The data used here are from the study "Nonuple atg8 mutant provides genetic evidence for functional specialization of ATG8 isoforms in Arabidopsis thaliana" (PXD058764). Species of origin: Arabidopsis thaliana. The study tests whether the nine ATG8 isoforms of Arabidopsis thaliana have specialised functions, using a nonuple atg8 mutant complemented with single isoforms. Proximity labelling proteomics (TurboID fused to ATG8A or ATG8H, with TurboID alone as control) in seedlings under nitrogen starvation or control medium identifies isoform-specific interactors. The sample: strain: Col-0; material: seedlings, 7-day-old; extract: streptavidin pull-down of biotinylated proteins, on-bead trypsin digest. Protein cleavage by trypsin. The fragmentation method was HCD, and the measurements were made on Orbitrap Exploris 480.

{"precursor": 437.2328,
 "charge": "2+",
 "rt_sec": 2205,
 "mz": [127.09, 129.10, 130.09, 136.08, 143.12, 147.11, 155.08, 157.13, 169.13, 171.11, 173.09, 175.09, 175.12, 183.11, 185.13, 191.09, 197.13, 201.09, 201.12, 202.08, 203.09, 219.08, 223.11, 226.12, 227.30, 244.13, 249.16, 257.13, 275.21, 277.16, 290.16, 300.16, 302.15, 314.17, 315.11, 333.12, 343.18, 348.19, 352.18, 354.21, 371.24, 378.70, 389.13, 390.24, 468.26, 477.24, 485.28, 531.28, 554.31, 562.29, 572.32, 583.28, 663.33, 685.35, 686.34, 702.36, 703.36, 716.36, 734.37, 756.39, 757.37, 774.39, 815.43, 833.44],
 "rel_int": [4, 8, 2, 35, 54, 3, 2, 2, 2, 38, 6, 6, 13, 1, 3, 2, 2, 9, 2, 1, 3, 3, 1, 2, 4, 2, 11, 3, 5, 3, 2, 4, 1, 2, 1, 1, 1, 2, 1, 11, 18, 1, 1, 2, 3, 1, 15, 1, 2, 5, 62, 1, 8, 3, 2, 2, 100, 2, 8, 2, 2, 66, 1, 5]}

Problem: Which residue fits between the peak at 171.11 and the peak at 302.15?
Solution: Difference 131.04, in line with methionine (M) (residue mass 131.04).

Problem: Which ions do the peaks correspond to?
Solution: 703.36 = y_6 | 774.39 = y_7 | 572.32 = y_5 | 143.12 = a_2 | 171.11 = b_2 | 371.24 = y_3 | 485.28 = y_4 | 175.12 = y_1 | 354.21 = y_3-NH3 | 175.09 = AM-CO internal | 468.26 = y_4-NH3 | 219.08 = MS internal | 203.09 = AM internal | 685.35 = y_6-H2O | 686.34 = y_6-NH3 | 191.09 = MS-CO internal | 197.13 = PV internal | 554.31 = y_5-H2O | 756.39 = y_7-H2O | 757.37 = y_7-NH3 | 169.13 = PV-CO internal | 333.12 = MSN internal | 352.18 = y_6(2+) | 302.15 = b_3 | 378.70 = y_7-H2O(2+) | 343.18 = y_6-H2O(2+) | 202.08 = SN internal | 315.11 = MSN-H2O internal

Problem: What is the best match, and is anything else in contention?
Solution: VAMSNPVR (prob. 0.99)